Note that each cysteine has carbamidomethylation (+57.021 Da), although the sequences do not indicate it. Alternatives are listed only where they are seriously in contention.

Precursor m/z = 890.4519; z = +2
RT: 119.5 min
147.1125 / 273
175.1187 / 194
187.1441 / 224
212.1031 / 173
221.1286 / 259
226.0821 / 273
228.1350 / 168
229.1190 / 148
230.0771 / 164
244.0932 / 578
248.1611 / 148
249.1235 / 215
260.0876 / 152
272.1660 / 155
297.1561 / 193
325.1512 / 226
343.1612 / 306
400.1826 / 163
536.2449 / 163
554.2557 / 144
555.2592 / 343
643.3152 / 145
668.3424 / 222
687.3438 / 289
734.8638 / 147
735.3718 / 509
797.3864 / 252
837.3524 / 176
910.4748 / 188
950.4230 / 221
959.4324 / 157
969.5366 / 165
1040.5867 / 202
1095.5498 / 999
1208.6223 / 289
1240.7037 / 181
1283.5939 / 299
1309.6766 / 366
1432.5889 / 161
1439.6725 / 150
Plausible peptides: {"ENVQTIGQIELCFTK": "confident"}
Modifications: only the fixed ones
Monoisotopic mass: 1778.8873 Da
Explained intensity: 54%
Backbone bonds with an ion: 11 of 14
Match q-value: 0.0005
Cleavage: one end was not made by the enzyme
Fragment matches:
147.1125  y1
248.1611  y2
555.2592  y4
668.3424  y5
797.3864  y6
910.4748  y7
1095.5498  y9
1208.6223  y10
1309.6766  y11
244.0932  b2
343.1612  b3
226.0821  b2-18
325.1512  b3-18
554.2557  b5-18
221.1286  FT-28 internal
228.1350  VQ internal
249.1235  FT internal

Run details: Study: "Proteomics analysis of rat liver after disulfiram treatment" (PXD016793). Material from Rattus norvegicus was analysed. The sample: strain: Sprague-Dawley; material: liver; treatment: disulfiram; dose: 100 mg/kg body weight; medium: standard diet; time: 12 weeks. Protease: trypsin. Note that the data were acquired on Q Exactive with HCD fragmentation.